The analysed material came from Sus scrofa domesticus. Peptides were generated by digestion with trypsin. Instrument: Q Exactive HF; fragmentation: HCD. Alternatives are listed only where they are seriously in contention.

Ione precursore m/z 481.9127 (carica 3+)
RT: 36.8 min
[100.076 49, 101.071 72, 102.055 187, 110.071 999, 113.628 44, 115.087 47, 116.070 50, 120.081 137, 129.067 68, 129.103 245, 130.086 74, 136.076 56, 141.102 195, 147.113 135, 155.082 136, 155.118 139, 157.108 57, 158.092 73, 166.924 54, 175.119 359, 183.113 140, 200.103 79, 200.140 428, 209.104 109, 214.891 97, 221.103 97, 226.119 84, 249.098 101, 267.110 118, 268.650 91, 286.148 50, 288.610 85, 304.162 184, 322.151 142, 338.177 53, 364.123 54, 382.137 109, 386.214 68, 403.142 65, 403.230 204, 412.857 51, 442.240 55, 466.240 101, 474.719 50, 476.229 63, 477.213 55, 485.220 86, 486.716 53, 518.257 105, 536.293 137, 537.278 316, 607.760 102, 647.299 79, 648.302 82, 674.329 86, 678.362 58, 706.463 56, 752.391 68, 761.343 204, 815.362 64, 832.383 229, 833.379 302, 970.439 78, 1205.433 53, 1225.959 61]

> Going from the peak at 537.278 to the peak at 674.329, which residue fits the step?
The two peaks differ by 137.051; this matches histidine (H), residue mass 137.059.

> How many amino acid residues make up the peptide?
Residue count: 11.

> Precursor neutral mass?
1442.716 Da, calculated as (m/z − 1.00728) × 3.

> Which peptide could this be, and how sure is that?
1. RHLEFSHAQYR [99%]

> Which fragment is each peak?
[(101.071, "Q immonium"), (102.055, "E immonium"), (110.071, "H immonium"), (120.081, "F immonium"), (136.076, "Y immonium"), (157.108, "y1-H2O"), (158.092, "y1-NH3"), (175.119, "y1"), (268.650, "b4++"), (466.240, "y3"), (536.293, "b4"), (537.278, "y4"), (674.329, "y5"), (752.391, "b6-H2O")]